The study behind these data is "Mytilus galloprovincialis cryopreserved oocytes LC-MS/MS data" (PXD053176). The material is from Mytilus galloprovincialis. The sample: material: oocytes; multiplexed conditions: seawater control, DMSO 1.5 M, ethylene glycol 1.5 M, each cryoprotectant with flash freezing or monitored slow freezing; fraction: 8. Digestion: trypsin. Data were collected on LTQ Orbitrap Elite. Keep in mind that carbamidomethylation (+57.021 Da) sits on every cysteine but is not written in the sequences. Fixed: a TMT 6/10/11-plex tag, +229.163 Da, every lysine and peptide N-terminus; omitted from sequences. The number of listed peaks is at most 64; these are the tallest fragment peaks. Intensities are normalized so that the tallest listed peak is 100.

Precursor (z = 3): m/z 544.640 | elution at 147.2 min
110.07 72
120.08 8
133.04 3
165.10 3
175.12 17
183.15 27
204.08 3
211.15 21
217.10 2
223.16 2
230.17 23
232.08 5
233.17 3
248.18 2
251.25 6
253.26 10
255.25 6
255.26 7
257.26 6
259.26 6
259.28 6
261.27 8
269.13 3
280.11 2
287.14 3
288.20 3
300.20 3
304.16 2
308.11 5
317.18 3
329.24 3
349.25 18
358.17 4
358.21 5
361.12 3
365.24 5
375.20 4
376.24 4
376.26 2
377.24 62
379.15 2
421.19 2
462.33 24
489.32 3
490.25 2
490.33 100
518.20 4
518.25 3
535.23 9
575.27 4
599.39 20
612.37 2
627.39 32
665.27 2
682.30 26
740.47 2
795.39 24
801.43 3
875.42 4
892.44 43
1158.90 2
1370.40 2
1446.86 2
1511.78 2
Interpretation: FLHLPLFCAER
Confidence: confident, 99%
Molecular formula: C74[13C]4H119N18[15N]O17S; Explained intensity: 83%; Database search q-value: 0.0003; Organism: Mytilus galloprovincialis
Interpreted peaks: 490.33 b2, 110.07 H immonium, 377.24 b1, 892.44 y7, 627.39 b3, 183.15 internal LP-CO, 682.30 y5, 462.33 a2, 795.39 y6, 230.17 tag ion, 211.15 internal LP, 599.39 a3, 349.25 a1, 175.12 y1, 535.23 y4, 120.08 F immonium, 232.08 internal CA, 358.21 internal PLF, 308.11 internal FC, 375.20 y3, 358.17 y3-NH3, 518.20 y4-NH3, 875.42 y7-NH3, 204.08 internal CA-CO, 133.04 C(cam) immonium, 287.14 y2-NH3, 361.12 internal CAE, 518.25 internal PLFC, 304.16 y2, 280.11 internal FC-CO, 421.19 internal LFC, 379.15 internal FCA, 665.27 y5-NH3, 740.47 b4